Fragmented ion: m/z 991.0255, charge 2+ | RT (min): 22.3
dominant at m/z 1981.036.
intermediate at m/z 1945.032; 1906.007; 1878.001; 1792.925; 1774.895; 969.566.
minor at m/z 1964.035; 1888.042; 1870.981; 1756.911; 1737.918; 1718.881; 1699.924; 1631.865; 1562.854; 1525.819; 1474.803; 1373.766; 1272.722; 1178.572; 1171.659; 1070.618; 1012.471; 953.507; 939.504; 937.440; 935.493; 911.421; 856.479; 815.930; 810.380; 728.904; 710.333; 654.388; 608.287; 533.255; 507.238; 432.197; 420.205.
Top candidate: PVTVTRTTITTTTTSSSGLG
Probability: 99%
Lower-ranked matches: none in contention
Modifications: none | Formula: C82H145N23O33 | Mass error: -0.5 ppm | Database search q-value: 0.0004 | Protein: Myeloid-associated differentiation marker (MYADM, Q96S97) | Measured neutral mass: 1980.036 Da
What each peak is: y5 at 420.205, y6 at 507.238, y7 at 608.287, y9 at 810.380, y10 at 911.421, y11 at 1012.471, b6 at 654.388, b8 at 856.479, b9 at 969.566, b10 at 1070.618, b11 at 1171.659, b12 at 1272.722, b13 at 1373.766, b14 at 1474.803, b18 at 1792.925, b19 at 1906.007, b19²⁺ at 953.507, b14-H2O²⁺ at 728.904, b16-NH3 at 1631.865, b16-H2O²⁺ at 815.930, b17-NH3 at 1718.881, b18-H2O at 1774.895, a19 at 1878.001, p at 1981.036

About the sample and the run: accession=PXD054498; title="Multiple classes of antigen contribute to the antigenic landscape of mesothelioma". Species sampled: Homo sapiens. Experimental condition: material: pleural effusion cells; clinical group: epithelioid malignant pleural mesothelioma; extract: HLA class I peptides (W6/32 immunoprecipitation). Protease: none. Acquisition instrument: Bruker Daltonics timsTOF series.